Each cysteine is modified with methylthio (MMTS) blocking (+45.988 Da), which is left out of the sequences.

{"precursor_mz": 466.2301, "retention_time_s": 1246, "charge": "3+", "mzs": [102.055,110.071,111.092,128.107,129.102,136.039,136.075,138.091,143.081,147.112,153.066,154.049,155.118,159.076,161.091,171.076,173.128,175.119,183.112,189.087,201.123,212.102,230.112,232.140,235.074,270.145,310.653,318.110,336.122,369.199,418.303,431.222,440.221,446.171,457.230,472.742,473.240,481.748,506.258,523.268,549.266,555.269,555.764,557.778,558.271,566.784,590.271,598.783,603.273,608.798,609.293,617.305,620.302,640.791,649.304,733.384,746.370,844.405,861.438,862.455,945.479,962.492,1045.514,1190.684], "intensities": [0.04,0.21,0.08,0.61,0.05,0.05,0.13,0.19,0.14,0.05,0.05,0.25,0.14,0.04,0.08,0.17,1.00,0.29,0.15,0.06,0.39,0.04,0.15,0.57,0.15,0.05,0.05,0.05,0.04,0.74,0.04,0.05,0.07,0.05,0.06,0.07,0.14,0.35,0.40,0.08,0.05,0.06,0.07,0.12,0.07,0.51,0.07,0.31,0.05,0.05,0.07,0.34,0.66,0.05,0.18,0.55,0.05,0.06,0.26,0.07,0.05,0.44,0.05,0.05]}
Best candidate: VTSM[+15.9949]TQLNHHGR
Assignment confidence: secure
PTMs: oxidation on M4
Precursor mass error: +0.5 ppm
Explained intensity: 76%
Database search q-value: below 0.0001
Protein's organism: Saccharomyces cerevisiae
Neutral mass: 1395.668 Da
Fragment annotation:
175.119  y1
232.140  y2
369.199  y3
506.258  y4
620.302  y5
310.653  y5(2+)
733.384  y6
861.438  y7
431.222  y7(2+)
962.492  y8
481.748  y8(2+)
555.269  y9(2+)
598.783  y10(2+)
649.304  y11(2+)
201.123  b2
603.273  y5-17
844.405  y7-17
472.742  y8-18(2+)
473.240  y8-17(2+)
523.268  y9-64(2+)
566.784  y10-64(2+)
590.271  y10-17(2+)
617.305  y11-64(2+)
640.791  y11-17(2+)
183.112  b2-18
270.145  b3-18
173.128  a2
161.091  internal-TS-28
171.076  internal-TS-18
189.087  internal-TS
212.102  internal-TQ-18
230.112  internal-TQ
235.074  internal-SM[+15.9949]
318.110  internal-TSM[+15.9949]-18
336.122  internal-TSM[+15.9949]
110.071  H immonium

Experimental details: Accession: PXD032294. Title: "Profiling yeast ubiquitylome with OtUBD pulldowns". This sample is of Saccharomyces cerevisiae origin. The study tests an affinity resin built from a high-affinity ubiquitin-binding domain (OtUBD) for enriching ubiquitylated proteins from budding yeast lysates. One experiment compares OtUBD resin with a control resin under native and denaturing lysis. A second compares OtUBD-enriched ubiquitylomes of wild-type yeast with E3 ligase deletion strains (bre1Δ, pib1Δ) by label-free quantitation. Digest: trypsin. The instrument used was Q Exactive.